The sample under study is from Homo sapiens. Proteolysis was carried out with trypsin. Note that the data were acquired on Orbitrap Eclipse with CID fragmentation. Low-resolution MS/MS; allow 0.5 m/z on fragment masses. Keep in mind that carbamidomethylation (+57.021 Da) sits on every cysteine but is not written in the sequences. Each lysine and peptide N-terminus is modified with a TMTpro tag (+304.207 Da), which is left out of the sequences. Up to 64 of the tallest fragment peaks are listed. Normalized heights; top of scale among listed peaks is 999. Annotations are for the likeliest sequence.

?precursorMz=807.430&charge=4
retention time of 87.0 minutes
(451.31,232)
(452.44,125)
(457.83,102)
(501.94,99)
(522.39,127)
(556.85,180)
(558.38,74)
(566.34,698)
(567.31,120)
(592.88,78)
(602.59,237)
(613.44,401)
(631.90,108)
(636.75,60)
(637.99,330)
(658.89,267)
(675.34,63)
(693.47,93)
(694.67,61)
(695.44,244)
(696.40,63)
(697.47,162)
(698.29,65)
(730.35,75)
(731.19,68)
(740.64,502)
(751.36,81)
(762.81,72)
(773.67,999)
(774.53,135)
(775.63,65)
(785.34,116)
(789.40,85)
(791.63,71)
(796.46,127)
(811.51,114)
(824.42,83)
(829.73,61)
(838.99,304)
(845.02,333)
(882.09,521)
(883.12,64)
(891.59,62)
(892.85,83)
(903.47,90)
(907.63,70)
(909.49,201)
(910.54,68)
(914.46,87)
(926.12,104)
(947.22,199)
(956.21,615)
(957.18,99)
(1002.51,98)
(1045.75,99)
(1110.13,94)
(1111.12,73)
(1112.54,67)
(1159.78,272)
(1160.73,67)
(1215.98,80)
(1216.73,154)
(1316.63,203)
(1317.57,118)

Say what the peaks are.
566.34 y2 | 956.21 y11++ | 637.99 y11+++ | 1159.78 b14++ | 695.44 y3 | 451.31 y1 | 1316.63 b8 | 909.49 y5 | 522.39 b6++ | 796.46 y4 | 567.31 y2 13C | 1317.57 b8 13C | 1045.75 b12++ | 1110.13 b13++ | 914.46 b5 | 730.35 b3 | 762.81 b10-H2O++ | 907.63 y10++ | 910.54 y5 13C | 696.40 y3 13C | 891.59 y5-H2O

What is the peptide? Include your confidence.
#1 YFDALECLPEDKEVLTEDK - almost certain

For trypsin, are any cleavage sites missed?
Missed cleavage count: 1; located after K12.

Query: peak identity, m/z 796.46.
m/z 796.46 is y4: the last 4 residues (TEDK), charge 1+.

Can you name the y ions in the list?
y1, y2, y3, y4, y5, y10 and y11.

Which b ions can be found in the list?
b3, b5, b6, b8, b12, b13 and b14.